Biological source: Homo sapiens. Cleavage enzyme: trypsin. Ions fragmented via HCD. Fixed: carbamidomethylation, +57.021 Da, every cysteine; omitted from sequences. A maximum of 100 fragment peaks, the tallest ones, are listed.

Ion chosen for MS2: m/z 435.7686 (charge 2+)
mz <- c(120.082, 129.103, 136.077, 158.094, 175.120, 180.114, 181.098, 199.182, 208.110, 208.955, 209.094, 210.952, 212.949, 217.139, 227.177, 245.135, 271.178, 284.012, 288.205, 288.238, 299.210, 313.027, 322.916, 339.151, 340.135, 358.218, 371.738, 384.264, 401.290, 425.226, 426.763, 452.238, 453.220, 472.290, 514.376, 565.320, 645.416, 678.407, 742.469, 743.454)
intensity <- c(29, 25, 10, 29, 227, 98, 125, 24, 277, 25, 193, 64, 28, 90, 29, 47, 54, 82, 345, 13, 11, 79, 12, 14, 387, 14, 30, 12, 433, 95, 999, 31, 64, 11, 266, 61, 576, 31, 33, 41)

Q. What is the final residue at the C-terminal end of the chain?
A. Arginine (R).

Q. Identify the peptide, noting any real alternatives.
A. QPMLILR - almost certain

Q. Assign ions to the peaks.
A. 158.094 y1-17; 175.120 y1; 199.182 int(LI-28); 208.110 b2-18; 209.094 b2-17; 217.139 int(ML-28); 227.177 int(LI); 245.135 int(ML); 271.178 y2-17; 288.205 y2; 339.151 b3-18; 340.135 b3-17; 358.218 int(MLI); 371.738 y6^2+; 384.264 y3-17; 401.290 y3; 426.763 precursor-18^2+; 452.238 b4-18; 453.220 b4-17; 514.376 y4; 565.320 b5-18; 645.416 y5; 678.407 b6-18; 742.469 y6

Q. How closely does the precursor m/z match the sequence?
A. Against the calculated m/z of 435.7651, the error is +8.0 ppm.

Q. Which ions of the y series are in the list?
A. y1, y2, y3, y4, y5 and y6.

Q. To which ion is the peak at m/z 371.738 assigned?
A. For m/z 371.738, the assignment is y6^2+: the last 6 residues (PMLILR), charge 2+.